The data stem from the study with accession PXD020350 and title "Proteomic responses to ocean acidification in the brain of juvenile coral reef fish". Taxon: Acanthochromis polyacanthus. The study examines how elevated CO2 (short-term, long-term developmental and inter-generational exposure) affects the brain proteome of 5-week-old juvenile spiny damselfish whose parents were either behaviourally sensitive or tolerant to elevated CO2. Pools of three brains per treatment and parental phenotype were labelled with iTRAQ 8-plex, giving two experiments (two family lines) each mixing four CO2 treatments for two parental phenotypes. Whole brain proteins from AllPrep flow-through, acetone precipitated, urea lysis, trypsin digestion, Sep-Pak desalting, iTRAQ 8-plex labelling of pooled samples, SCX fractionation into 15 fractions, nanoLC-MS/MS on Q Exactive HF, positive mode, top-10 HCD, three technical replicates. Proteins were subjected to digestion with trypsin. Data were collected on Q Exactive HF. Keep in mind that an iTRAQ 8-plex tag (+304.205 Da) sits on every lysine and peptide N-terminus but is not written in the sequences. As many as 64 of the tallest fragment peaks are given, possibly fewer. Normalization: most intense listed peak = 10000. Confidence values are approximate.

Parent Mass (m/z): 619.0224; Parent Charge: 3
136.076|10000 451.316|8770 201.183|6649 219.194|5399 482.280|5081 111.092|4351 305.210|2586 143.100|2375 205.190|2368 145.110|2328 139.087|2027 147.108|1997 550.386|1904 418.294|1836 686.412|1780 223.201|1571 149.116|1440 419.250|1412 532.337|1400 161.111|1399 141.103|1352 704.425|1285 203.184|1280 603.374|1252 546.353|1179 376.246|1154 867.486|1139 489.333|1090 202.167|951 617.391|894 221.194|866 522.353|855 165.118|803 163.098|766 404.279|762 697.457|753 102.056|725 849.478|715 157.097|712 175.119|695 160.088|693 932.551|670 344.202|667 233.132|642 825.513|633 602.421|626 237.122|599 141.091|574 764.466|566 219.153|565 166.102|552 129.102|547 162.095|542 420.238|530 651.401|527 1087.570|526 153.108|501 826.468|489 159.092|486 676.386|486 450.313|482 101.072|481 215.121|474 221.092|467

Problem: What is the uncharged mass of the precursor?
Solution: 1854.045 Da, obtained as 3 × (m/z − 1.00728).

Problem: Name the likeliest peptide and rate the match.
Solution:
- NIATYYGAFVK | secure

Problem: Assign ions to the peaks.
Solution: immonium Y = 136.076 | intact tag = 305.210 | b1 = 419.250 | y1 = 451.316 | b2 = 532.337 | y2 = 550.386 | b3 = 603.374 | b4-H2O = 686.412 | y3 = 697.457 | b4 = 704.425 | y5 = 825.513 | b5-H2O = 849.478 | b5 = 867.486 | b7 = 1087.570